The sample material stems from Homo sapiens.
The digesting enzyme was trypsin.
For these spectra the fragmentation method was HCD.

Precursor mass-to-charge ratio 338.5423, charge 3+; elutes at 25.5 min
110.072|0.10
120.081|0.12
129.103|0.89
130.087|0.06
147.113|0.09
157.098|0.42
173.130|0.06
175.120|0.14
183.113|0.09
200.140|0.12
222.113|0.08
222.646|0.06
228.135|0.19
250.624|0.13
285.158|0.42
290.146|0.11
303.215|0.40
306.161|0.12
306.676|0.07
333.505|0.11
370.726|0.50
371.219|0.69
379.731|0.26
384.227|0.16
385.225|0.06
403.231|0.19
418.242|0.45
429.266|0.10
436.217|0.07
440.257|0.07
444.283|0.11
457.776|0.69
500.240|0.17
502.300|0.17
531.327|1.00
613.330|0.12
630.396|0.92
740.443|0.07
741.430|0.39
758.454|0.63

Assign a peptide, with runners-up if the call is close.
VGVQVLDRK - 0.99

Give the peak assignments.
129.103 [a2]; 130.087 [y1-NH3]; 147.113 [y1]; 157.098 [b2]; 200.140 [int VQ-CO]; 228.135 [int VQ]; 285.158 [int GVQ]; 303.215 [y2]; 370.726 [y6-H2O^2]; 371.219 [y6-NH3^2]; 379.731 [y6^2]; 384.227 [b4]; 418.242 [y3]; 429.266 [y7^2]; 457.776 [y8^2]; 531.327 [y4]; 630.396 [y5]; 740.443 [y6-H2O]; 741.430 [y6-NH3]; 758.454 [y6]

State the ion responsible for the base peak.
It is y4 at m/z 531.327: the last 4 residues (LDRK), charge 1+.